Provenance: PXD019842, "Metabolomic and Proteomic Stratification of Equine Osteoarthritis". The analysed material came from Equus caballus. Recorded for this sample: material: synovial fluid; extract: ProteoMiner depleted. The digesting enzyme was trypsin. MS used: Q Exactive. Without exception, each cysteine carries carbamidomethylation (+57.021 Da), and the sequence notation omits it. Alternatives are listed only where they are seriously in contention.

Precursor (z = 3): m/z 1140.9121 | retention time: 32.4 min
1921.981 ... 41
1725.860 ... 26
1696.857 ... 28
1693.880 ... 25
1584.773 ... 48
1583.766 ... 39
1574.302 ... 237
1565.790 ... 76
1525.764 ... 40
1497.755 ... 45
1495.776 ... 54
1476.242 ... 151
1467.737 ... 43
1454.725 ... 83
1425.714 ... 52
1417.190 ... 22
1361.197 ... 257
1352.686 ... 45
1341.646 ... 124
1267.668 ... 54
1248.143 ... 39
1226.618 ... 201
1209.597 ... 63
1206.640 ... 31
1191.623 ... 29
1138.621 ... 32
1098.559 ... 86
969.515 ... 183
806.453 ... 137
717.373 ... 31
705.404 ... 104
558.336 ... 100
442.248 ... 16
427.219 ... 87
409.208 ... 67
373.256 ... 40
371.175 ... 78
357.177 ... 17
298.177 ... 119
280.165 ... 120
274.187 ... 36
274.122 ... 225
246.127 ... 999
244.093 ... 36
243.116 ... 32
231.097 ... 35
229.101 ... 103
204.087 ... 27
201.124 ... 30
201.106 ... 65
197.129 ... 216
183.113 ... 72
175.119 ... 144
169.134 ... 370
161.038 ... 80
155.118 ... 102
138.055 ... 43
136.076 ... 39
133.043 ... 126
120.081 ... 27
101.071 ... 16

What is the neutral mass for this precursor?
Multiplying (m/z − 1.00728) by 3 gives a neutral mass of 3419.714 Da.

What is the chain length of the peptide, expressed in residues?
Number of residues: 30.

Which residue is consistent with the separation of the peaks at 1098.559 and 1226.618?
gap=128.059; residue=glutamine (Q); residue mass=128.059

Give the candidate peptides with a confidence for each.
#1 CLPVTEPENGRLISSALELDQEYTFGQVVR [99%]

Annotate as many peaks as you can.
175.12	y1
274.19	y2
373.26	y3
558.34	y5
705.40	y6
806.45	y7
969.52	y8
1098.56	y9
1226.62	y10
1341.65	y11
1454.73	y12
1583.77	y13
1696.86	y14
1248.14	y22++
1361.20	y24++
1425.71	y25++
1476.24	y26++
1525.76	y27++
1574.30	y28++
274.12	b2
371.18	b3
1209.60	y10-NH3
1352.69	y24-NH3++
1467.74	y26-NH3++
133.04	a1
246.13	a2
169.13	internal PV-CO
183.11	internal VT-H2O
197.13	internal PV
201.12	internal VT
231.10	internal TE
244.09	internal EN
280.17	internal PVT-H2O
298.18	internal PVT
357.18	internal LDQ
427.22	internal PVTE
101.07	imm. Q
120.08	imm. F
136.08	imm. Y
1584.77	y13 isotope

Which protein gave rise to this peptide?
Complement factor H (CFH, F7E3H8), residues 154 to 183.